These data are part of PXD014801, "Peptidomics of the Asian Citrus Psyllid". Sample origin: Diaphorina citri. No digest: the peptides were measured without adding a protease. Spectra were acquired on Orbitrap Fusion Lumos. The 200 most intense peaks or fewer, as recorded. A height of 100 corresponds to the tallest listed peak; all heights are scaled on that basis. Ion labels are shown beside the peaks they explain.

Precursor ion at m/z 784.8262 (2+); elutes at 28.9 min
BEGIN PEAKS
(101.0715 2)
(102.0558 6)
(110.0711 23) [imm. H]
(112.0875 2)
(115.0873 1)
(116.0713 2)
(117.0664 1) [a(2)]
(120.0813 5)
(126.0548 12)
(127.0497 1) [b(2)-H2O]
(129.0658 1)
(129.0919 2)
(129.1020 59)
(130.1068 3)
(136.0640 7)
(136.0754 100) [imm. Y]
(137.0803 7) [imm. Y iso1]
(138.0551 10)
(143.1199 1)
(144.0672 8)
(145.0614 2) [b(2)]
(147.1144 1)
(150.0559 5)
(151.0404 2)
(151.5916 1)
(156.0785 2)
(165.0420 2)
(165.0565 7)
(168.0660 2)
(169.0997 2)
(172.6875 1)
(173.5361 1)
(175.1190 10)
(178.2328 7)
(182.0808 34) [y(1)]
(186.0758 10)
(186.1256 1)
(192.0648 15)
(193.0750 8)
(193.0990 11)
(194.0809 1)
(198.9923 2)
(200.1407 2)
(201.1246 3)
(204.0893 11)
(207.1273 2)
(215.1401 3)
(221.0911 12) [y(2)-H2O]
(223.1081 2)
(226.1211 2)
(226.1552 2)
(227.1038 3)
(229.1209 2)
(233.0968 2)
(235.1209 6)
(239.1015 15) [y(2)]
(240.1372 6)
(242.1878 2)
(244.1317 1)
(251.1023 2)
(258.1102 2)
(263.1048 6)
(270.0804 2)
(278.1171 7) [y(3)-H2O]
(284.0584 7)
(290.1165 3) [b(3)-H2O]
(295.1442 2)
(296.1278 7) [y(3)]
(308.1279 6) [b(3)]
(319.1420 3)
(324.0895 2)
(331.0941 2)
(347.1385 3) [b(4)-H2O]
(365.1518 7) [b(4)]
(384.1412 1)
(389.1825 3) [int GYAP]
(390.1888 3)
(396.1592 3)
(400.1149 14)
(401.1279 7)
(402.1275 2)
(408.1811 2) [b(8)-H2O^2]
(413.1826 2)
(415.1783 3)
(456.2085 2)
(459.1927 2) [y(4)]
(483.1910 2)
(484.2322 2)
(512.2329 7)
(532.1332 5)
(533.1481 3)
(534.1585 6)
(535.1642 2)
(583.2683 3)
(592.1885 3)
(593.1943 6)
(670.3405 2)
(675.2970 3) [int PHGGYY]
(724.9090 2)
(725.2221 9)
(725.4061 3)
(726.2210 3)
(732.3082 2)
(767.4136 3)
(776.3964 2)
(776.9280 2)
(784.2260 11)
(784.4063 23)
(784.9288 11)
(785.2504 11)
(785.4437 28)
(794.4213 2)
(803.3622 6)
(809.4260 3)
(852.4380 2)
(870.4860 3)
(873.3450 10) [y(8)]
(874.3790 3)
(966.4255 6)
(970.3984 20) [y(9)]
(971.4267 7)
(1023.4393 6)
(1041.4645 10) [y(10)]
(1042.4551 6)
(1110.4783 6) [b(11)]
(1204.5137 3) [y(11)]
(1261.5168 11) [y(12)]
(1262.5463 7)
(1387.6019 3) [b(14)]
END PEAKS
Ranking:
1. SGYGYAPHGGYYGGY - 99%
Calculated monoisotopic mass: 1567.6368 Da; Precursor error: +0.7 ppm; Explained intensity: 36%; Order taken from the database: S1-G2, H8-Y11